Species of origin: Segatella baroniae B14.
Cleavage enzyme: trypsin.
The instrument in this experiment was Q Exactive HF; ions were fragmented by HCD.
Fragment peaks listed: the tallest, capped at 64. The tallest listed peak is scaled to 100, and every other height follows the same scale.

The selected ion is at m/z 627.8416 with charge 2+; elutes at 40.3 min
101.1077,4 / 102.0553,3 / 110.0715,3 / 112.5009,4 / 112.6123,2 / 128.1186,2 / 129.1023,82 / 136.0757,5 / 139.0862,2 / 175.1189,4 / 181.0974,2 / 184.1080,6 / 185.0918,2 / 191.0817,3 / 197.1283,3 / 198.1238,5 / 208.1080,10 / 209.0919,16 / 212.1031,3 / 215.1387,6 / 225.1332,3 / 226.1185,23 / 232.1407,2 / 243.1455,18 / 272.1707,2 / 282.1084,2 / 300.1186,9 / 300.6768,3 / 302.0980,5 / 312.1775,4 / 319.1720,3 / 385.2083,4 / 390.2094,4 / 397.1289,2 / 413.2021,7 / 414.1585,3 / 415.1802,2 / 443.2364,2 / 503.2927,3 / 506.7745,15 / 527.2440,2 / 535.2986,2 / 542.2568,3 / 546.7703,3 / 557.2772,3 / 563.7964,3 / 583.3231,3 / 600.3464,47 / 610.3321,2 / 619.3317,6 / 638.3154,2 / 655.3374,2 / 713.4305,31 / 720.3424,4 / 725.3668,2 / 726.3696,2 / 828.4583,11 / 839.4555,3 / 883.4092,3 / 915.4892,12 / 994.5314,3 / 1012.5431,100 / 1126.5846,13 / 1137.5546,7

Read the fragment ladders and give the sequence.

With m/z 627.8416 and charge 2+, the precursor has a neutral mass of 1253.669 Da.

y ladder, starting at 19.018 for water plus a proton, read from the C-terminus:
y1 175.1189: +156.1011 = R
y2 232.1407: +57.0218 = G
y3 319.1720: +87.0313 = S
y4 390.2094: +71.0374 = A
y5 503.2927: +113.0833 = L/I
y6 600.3464: +97.0537 = P
y7 713.4305: +113.0841 = L/I
y8 828.4583: +115.0278 = D
y9 915.4892: +87.0309 = S
y10 1012.5431: +97.0539 = P
y11 1126.5846: +114.0415 = N
Interval from the last y ion to the full peptide (MH+): 128.09 = K

b-ion ladder, read starting at the N-terminus, from a single proton (1.007):
b2 243.1455: +242.1382 = a gap that may be E + L/I, or K + N (this step gives no order)
b(n) 542.2568: +299.1113 = an unassigned stretch
b(n) 655.3374: +113.0806 = L/I

The matching peptide is KNPSDLPLASGR; 1253.673 Da is its calculated mass. Caveat: nothing in these steps tells L from I.

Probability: 0.99
What each peak is:
101.1077	a1
175.1189	y1
184.1080	internal NP-CO
185.0918	internal PS
212.1031	internal NP
225.1332	b2-H2O
226.1185	b2-NH3
232.1407	y2
243.1455	b2
282.1084	internal PSD-H2O
300.1186	internal PSD
300.6768	y6++
319.1720	y3
390.2094	y4
413.2021	internal PSDL
414.1585	internal NPSD
503.2927	y5
506.7745	y10++
542.2568	b5
563.7964	y11++
583.3231	y6-NH3
600.3464	y6
619.3317	p-NH3++
638.3154	b6-NH3
655.3374	b6
713.4305	y7
828.4583	y8
915.4892	y9
994.5314	y10-H2O
1012.5431	y10
1126.5846	y11